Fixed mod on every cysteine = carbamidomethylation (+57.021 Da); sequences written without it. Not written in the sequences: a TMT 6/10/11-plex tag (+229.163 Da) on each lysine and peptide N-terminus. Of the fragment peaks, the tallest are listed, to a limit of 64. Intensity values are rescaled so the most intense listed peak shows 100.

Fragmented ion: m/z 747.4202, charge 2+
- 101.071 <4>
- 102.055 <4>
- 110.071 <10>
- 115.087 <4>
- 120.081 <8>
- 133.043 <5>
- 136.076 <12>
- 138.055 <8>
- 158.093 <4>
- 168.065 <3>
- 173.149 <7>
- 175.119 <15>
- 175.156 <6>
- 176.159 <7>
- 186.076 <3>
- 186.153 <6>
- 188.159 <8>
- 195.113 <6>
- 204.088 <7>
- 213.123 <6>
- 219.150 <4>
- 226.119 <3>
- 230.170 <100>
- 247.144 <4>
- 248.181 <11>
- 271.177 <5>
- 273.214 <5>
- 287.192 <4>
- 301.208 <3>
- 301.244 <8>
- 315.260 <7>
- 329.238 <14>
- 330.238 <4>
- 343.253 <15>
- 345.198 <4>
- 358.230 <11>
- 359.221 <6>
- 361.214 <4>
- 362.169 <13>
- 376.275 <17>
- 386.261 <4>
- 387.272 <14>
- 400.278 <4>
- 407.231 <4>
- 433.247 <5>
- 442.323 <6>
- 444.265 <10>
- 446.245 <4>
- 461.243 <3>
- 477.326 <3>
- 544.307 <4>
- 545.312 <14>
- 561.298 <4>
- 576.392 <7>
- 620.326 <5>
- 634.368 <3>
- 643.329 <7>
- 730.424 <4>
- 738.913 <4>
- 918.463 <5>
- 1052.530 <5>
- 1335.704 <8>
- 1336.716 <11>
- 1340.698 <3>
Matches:
#1 LVSNCDSLK | 25%
Peak annotations: 133.043 (immonium C(cam)), 230.170 (tag ion), 315.260 (a(1)), 343.253 (b(1)), 376.275 (y(1)), 442.323 (b(2)), 576.392 (y(3)), 738.913 (p-NH3++), 918.463 (b(6)), 1052.530 (y(7))

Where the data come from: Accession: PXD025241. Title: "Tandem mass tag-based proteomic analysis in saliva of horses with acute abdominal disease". Taxonomy: Equus caballus. Sample conditions: material: saliva; mixed conditions: acute abdominal disease and healthy horses with pooled internal standard. Digestion: trypsin. Mass spectrometer used: Q Exactive Plus.